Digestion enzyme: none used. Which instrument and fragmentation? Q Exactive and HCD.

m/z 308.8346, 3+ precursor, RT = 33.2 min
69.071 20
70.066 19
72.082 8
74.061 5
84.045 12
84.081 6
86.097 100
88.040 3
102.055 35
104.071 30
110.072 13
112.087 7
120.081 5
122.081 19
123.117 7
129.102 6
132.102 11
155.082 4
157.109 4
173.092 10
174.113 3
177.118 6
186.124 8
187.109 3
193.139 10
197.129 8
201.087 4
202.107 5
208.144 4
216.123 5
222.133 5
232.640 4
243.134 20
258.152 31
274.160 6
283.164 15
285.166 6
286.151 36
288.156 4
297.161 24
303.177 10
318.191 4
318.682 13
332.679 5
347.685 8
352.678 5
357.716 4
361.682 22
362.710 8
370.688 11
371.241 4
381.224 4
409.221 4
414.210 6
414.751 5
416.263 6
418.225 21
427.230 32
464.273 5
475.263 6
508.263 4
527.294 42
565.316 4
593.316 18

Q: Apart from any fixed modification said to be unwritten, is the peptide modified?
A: Modifications to report: none.

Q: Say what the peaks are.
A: 84.045 is Imm-E-H2O; 86.097 is Imm-L/I; 102.055 is Imm-E; 110.072 is Imm-H; 112.087 is Imm-R-NH3; 132.102 is y1; 173.092 is a2; 201.087 is b2; 243.134 is y2-H2O; 332.679 is b6(2+); 362.710 is y6(2+); 418.225 is y7-H2O(2+); 427.230 is y7(2+); 464.273 is int RLGH; 527.294 is b5

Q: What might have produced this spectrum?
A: AERLGHEL, 0.99

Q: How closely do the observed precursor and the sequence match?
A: Referenced to the computed m/z of 308.8348, the error is -0.5 ppm.

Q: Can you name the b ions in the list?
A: b2, b5 and b6.